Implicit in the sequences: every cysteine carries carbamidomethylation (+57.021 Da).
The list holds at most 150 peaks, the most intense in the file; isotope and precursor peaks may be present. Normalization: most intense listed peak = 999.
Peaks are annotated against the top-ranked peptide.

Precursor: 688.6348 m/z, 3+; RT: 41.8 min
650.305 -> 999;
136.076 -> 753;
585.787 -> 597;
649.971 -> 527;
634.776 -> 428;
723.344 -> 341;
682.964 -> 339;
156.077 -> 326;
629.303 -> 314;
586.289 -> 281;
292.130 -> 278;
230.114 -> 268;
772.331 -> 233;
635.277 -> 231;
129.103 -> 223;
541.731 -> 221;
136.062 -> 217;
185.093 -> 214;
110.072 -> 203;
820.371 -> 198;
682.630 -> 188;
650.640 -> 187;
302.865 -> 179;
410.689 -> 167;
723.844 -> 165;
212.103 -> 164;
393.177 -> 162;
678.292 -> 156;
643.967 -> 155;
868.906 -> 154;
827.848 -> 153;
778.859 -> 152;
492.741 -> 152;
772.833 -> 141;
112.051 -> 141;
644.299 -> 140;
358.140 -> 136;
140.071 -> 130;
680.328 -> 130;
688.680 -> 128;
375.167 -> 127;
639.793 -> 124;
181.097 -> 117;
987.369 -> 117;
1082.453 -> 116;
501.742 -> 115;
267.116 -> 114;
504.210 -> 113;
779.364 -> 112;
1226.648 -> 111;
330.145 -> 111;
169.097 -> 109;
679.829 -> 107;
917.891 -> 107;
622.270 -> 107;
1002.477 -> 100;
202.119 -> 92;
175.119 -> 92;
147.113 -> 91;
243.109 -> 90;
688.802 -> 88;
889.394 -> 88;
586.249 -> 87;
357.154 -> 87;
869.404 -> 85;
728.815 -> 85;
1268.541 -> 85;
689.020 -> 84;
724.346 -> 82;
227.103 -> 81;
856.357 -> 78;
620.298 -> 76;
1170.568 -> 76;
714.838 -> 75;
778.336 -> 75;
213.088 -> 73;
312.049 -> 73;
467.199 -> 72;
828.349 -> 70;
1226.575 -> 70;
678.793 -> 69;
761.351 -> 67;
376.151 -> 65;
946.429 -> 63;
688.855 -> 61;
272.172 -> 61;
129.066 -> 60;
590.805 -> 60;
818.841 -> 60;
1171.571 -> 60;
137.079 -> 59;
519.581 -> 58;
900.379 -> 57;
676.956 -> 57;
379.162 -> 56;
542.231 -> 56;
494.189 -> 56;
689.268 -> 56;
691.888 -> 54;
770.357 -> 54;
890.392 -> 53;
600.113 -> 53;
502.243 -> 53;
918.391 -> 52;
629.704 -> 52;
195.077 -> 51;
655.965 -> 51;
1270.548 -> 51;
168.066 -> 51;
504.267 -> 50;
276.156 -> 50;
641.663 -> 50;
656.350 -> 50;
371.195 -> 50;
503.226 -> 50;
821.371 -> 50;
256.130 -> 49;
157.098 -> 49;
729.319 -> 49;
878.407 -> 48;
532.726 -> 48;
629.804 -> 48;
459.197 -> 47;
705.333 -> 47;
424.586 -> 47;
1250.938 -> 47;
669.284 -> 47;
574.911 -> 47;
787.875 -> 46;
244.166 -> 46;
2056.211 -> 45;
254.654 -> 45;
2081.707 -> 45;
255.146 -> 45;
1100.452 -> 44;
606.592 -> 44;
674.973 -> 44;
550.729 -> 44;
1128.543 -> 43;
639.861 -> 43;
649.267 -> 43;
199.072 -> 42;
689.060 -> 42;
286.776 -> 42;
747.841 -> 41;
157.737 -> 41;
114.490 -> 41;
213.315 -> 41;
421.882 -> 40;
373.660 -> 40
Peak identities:
y1+ +H: 156.077
y2+ +S: 243.109
y3+ +N: 357.154
y5+ +HQ: 622.270
y7+ +PT: 820.371
y7++: 410.689
y8+ +S[Phospho]: 987.369
y8++: 494.189
y9+ +L: 1100.452
y9++: 550.729
y10++ +A: 586.249
y11+ +P: 1268.541
y11++: 634.776
y12++ +S: 678.292
y13++ +T: 728.815
y14++ +S: 772.331
y16++ +YQ: 917.891
b2+ +QT: 230.114
b3+ +Y: 393.177
y4-H2O+: 467.199
y8-H3PO4+: 889.394
y9-H3PO4+: 1002.477
y9-H2O+: 1082.453
y9-H3PO4++: 501.742
y11-H3PO4+: 1170.568
y11-H3PO4++: 585.787
y12-H3PO4++: 629.303
y12-H2O++: 669.284
y13-H3PO4++: 679.829
y14-H3PO4++: 723.344
y15-NH3++: 827.848
y16-H3PO4++: 868.906
b2-H2O+: 212.103
b2-NH3+: 213.088
b3-H2O+: 375.167
b3-NH3+: 376.151
b4-H2O+: 503.226
b4-NH3+: 504.210
b7-H2O+: 778.336
b9-H2O+: 946.429
a2+: 202.119
precursor-H2O+++: 682.630
precursor-NH3+++: 682.964
internal SP-CO: 157.098
internal PA: 169.097
internal SP: 185.093
internal SPA: 256.130
internal YQ: 292.130
internal YQS: 379.162
imm. H: 110.072
imm. Y: 136.076
imm. Y M+1: 137.079
y9-H3PO4++ M+1: 502.243
y11-H3PO4++ M+1: 586.289
y12-H3PO4++ M+1: 629.804
y11++ M+1: 635.277
y12++ M+1: 678.793
y13-H3PO4++ M+1: 680.328
y14-H3PO4++ M+1: 723.844
y14-H3PO4++ M+2: 724.346
y13++ M+1: 729.319
y14++ M+1: 772.833
y7+ M+1: 821.371
y15-NH3++ M+1: 828.349
y16-H3PO4++ M+1: 869.404
y8-H3PO4+ M+1: 890.392
y16++ M+1: 918.391
y11-H3PO4+ M+1: 1171.571
Best hit: QTYQSTSPALS[Phospho]PTHQNSH (prob. 0.99)
Monoisotopic mass: 2062.8746 Da
Bonds covered: 14 of 17
From protein: Protein TANC2 (TANC2, Q9HCD6)
Location: 1480-1497

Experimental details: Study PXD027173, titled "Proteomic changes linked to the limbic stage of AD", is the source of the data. Species sampled: Homo sapiens. Protein cleavage by trypsin. MS2 spectra: HCD, acquired on Q Exactive HF.